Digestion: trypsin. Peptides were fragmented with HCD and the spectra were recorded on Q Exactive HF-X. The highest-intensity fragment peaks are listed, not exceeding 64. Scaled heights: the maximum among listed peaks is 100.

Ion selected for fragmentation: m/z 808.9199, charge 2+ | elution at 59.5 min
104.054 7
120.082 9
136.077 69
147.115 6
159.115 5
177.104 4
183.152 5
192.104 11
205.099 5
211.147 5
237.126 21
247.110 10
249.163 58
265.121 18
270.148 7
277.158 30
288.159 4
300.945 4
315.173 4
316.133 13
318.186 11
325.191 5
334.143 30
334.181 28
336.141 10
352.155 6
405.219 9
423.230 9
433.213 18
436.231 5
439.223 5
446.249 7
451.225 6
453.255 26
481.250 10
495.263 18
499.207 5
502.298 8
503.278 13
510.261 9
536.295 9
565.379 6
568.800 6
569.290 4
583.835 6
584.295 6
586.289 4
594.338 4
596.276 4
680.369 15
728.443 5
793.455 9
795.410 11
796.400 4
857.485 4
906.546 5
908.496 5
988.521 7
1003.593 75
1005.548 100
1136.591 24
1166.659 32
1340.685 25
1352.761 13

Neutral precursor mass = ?
In daltons, 1615.825, from (m/z − 1.00728) × 2.

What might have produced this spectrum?
#1 YLGFMPLNSVSNFK	0.99

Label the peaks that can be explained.
147.115,y1
495.263,y4
594.338,y5
795.410,y7
908.496,y8
1005.548,y9
503.278,y9^2+
1136.591,y10
568.800,y10^2+
1340.685,y12
277.158,b2
334.181,b3
481.250,b4
988.521,y9-NH3
249.163,a2
453.255,a4
177.104,GF-CO internal
183.152,PL-CO internal
205.099,GF internal
211.147,PL internal
315.173,LNS internal
318.186,LGF internal
325.191,PLN internal
336.141,GFM internal
104.054,immonium M
120.082,immonium F
136.077,immonium Y

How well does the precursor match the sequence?
Calculation gives m/z 808.9107, hence an error of +11.4 ppm.